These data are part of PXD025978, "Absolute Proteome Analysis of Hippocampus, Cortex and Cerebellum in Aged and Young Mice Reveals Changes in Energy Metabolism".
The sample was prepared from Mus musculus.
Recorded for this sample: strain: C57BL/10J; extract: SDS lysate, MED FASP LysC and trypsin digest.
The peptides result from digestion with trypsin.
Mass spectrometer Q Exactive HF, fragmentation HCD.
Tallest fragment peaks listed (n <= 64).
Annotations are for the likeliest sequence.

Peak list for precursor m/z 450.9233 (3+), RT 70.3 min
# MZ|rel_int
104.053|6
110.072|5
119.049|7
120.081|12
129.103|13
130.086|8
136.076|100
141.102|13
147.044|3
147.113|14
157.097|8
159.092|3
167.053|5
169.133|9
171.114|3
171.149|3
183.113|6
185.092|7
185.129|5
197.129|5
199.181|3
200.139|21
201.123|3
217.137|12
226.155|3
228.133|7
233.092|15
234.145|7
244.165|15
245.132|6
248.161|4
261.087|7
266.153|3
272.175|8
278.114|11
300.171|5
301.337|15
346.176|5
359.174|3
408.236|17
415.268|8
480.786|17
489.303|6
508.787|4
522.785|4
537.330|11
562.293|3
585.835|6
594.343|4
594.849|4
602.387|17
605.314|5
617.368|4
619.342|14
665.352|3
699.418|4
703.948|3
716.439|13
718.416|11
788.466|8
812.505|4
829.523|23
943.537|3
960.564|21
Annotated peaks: y1 (147.113) | y2 (234.145) | y5 (617.368) | y6 (716.439) | y7 (829.523) | y7++ (415.268) | y8 (960.564) | y8++ (480.786) | y9++ (537.330) | y10++ (594.343) | b2 (278.114) | y1-H2O (129.103) | y1-NH3 (130.086) | y6-NH3 (699.418) | y7-NH3 (812.505) | y8-NH3 (943.537) | y10-NH3++ (585.835) | b2-NH3 (261.087) | internal NI-CO (200.139) | internal IM-CO (217.137) | internal NI (228.133) | internal IM (245.132) | internal NIM (359.174) | imm M (104.053) | imm Y (136.076) | y10++ 13C (594.849)
Leading candidate: YNIMLVRLNSK (firm, 99%)
PTMs: none
Elemental formula: C60H103N17O16S
Monoisotopic mass: 1349.7489 Da
Precursor error: -0.6 ppm
Explained intensity: 56%
Measured neutral mass: 1349.748 Da